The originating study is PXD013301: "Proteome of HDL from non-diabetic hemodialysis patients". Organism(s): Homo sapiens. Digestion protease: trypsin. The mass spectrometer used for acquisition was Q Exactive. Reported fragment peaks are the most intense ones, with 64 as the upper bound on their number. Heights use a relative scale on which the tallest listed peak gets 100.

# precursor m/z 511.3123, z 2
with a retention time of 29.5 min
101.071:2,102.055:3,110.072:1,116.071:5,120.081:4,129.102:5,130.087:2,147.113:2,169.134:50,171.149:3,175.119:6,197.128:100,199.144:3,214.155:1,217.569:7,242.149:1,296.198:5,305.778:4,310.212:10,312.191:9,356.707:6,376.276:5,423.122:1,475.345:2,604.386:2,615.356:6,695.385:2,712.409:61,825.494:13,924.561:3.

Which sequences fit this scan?
VPIPLQQAR - strong

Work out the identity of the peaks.
197.128 b2 | 712.409 y6 | 169.134 a2 | 825.494 y7 | 310.212 b3 | 615.356 y5 | 356.707 y6^2 | 175.119 y1 | 695.385 y6-NH3 | 101.071 immonium Q | 214.155 internal LQ-CO | 242.149 internal LQ